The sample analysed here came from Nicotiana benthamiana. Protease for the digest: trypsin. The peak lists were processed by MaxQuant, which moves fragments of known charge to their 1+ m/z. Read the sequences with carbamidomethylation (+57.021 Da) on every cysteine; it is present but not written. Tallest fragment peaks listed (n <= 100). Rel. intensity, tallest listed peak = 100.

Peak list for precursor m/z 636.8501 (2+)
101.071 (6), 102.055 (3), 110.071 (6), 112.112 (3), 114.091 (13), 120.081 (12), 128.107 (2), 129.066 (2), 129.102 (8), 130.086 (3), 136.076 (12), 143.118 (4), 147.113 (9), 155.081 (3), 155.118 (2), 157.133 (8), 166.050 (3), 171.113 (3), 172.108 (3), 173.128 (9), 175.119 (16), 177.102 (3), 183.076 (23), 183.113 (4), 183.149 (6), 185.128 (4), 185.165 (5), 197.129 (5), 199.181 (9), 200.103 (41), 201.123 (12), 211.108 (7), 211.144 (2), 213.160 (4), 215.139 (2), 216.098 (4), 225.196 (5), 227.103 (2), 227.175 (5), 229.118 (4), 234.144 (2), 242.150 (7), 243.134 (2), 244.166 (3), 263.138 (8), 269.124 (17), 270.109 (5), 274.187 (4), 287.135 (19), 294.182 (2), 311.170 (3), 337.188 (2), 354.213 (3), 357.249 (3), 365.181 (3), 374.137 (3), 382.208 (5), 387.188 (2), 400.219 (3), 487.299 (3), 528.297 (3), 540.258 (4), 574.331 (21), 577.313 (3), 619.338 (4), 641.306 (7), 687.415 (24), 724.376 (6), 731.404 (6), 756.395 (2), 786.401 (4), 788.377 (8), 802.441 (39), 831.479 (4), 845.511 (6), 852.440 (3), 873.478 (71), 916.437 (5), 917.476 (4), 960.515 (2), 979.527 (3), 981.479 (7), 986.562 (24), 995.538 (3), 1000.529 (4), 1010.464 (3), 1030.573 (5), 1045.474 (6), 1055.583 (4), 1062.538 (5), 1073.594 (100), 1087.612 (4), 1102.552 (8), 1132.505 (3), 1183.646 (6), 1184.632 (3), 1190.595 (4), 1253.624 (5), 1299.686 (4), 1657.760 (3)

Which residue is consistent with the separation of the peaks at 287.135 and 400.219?
With a residue mass of 113.084, leucine or isoleucine (L/I) matches the gap of 113.084.

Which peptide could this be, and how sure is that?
{"AQSLADLSNVVR": "99%"}

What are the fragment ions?
y10+ 1073.594; y8+ 873.478; b2+ 200.103; y7+ 802.441; y6+ 687.415; y9+ 986.562; b2-NH3+ 183.076; y5+ 574.331; b3+ 287.135; b3-H2O+ 269.124; y1+ 175.119; int SL 201.123; int SL-CO 173.128; int LA-CO 157.133; y11-H2O+ 1183.646; imm. Q 101.071; b4-H2O+ 382.208; b3-NH3+ 270.109; y2+ 274.187; int QS 216.098; b8+ 786.401; int DL 229.118; y10-H2O+ 1055.583; int SL-H2O 183.113; int LA 185.128; y11-NH3+ 1184.632; y4+ 487.299; a2+ 172.108; b4+ 400.219; y10-H2O++ 528.297; int SLAD 387.188